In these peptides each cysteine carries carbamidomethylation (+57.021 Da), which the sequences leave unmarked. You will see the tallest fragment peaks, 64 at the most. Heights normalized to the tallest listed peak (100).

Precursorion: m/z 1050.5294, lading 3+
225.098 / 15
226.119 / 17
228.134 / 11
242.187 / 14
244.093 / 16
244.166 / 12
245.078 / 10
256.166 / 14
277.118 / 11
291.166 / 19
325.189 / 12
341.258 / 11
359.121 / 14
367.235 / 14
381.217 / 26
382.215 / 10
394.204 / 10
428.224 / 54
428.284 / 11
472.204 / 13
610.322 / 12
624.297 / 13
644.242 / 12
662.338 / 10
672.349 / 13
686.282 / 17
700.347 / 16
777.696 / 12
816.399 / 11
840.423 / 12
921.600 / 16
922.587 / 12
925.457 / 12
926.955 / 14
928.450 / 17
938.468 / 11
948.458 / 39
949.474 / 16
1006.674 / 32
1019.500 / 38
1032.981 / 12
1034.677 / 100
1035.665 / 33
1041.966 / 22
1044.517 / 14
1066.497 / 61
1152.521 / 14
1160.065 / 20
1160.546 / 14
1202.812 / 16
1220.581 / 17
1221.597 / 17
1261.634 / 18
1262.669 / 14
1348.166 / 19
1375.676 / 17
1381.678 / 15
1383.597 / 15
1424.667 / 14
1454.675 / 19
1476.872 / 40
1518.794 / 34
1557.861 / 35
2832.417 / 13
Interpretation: IKVDEFVTHN[Deamidated]LSFDEINKAFELMHSGK (75%); alternatively IKVDEFVTHNLSFDEINKAFELMHSGK as its M+1 isotope (15%)
Assigned peaks (best match): [(242.187, "b2"), (291.166, "y3"), (341.258, "b3"), (428.224, "y4"), (472.204, "int(DEIN)"), (672.349, "y6"), (926.955, "y16++"), (948.458, "y8"), (1019.500, "y9"), (1044.517, "p-H2O+++"), (1160.065, "y20++"), (1261.634, "y11"), (1454.675, "y25++")]

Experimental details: The biological source of the sample is Homo sapiens. Experimental condition: material: colon mucosa biopsy; clinical group: rheumatoid arthritis, gastrointestinal healthy; method: label-free LC-MS/MS, Q Exactive Plus, positive DDA. The sample was digested using trypsin. Fragmented using HCD.